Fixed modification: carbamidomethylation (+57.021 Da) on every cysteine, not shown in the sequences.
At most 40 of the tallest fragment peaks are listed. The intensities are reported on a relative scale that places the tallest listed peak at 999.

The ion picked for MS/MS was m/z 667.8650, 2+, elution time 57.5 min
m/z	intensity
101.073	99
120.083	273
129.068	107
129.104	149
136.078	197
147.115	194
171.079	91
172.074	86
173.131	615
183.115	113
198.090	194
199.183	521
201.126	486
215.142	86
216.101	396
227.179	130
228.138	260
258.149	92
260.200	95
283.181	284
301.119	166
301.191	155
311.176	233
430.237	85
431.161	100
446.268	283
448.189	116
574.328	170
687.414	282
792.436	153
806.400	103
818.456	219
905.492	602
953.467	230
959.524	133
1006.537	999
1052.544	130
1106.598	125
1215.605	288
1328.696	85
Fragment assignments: y1 +K at 147.115; y4 +GLE at 446.268; y5 +Q at 574.328; y6 +L at 687.414; y7 +M at 818.456; y8 +S at 905.492; y9 +T at 1006.537; b2 +GA at 129.068; b3 +S at 216.101; b5 +IT at 430.237; y1-H2O at 129.104; y2-H2O at 258.149; b3-H2O at 198.090; b4-H2O at 311.176; a2 at 101.073; internal-SI-CO at 173.131; internal-SI-H2O at 183.115; internal-SI at 201.126; internal-IT at 215.142
Peptide: GASITSMLQGLEK
How sure: almost certain, 99%
Not ruled out: none close
Mods: none
Elemental formula: C56H99N15O20S
Monoisotopic mass: 1333.6912 Da
Error: +18.2 ppm
Bond coverage: 9 of 12
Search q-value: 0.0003
From protein: MarR family transcriptional regulator (BTBSAS_10050, A0A1D2LLG5)
Residues: 68-80
Species: Brochothrix thermosphacta
Neutral mass: 1333.715 Da

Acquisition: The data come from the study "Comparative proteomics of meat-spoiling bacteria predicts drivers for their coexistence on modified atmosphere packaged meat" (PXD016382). Digested with trypsin. Which instrument and fragmentation? Q Exactive HF-X and HCD.